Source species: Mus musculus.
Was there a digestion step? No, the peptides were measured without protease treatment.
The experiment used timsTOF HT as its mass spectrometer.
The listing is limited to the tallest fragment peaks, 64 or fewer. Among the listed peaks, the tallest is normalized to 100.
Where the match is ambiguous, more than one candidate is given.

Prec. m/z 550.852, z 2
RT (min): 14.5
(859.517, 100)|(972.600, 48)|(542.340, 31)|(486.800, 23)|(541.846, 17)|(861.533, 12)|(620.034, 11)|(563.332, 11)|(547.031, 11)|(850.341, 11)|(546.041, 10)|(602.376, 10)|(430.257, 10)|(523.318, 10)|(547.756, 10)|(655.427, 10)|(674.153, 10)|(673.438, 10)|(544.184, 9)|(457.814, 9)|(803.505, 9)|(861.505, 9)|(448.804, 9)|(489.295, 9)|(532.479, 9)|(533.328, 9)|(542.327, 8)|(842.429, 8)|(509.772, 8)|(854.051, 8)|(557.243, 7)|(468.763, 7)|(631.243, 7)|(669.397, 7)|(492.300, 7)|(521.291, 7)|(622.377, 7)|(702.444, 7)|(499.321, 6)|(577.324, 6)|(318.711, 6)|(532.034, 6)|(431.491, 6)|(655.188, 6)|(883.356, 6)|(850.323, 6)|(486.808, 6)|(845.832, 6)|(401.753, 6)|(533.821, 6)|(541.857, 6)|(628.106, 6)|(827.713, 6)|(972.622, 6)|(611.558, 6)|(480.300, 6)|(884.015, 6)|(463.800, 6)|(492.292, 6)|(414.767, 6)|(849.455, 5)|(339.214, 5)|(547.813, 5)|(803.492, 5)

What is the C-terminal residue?
Tryptophan, W.

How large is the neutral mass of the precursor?
A neutral mass of 1099.689 Da follows from (m/z − 1.00728) × 2.

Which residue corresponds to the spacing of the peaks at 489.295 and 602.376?
They sit 113.081 apart, and that matches leucine or isoleucine (L/I) (residue mass 113.084).

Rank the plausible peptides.
KLGTVIRKW
Confidence: very high

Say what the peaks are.
401.753 y6²⁺; 430.257 y7²⁺; 448.804 b8²⁺; 486.800 y8²⁺; 489.295 y3; 499.321 b5; 541.846 p-H2O²⁺; 542.340 p-NH3²⁺; 602.376 y4; 859.517 y7; 972.600 y8